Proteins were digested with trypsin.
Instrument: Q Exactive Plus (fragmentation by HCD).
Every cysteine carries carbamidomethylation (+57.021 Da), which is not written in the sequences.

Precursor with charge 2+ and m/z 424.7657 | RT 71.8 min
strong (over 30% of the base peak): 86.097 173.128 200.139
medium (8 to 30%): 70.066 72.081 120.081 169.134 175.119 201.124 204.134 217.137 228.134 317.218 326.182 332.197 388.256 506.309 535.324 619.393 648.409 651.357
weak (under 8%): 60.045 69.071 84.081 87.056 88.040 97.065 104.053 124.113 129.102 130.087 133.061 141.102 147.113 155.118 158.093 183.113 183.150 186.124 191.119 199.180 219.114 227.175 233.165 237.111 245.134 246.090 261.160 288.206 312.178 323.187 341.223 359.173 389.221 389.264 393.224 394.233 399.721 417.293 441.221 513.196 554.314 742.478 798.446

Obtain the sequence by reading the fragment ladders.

The neutral mass of the precursor (m/z 424.7657, 2+) is 847.517 Da.

With water plus a proton (19.018) as the starting point, the y ladder from the C-terminus reads:
y1 147.113: +128.095 = K
y2 204.134: +57.021 = G
y3 317.218: +113.084 = L/I
y4 388.256: +71.038 = A
y5 535.324: +147.068 = F
y6 648.409: +113.085 = L/I
Whole peptide (MH+) minus the last y ion: 200.12 = perhaps L/I + S, or T + V (order unknown)

So far the sequence reads (200.12 Da)LFALGK, with masses in place of the unread parts. Each L may be isoleucine.

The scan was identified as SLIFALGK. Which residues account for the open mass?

The gap of 200.12 is SL, calculated 200.116.
Peptide mass: 847.517 Da (calculated).

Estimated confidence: 99%
Fragment annotation: a1 = 60.045; imm K-NH3 = 84.081; imm L/I = 86.097; imm F = 120.081; y1-H2O = 129.102; y1-NH3 = 130.087; y1 = 147.113; a2 = 173.128; b2-H2O = 183.113; y2-H2O = 186.124; int FA-CO = 191.119; int LI-CO = 199.180; b2 = 201.124; y2 = 204.134; int FA = 219.114; int LI = 227.175; int IF-CO = 233.165; int IF = 261.160; y3 = 317.218; int IFA = 332.197; y4 = 388.256; int FALG = 389.221; y5 = 535.324; y6 = 648.409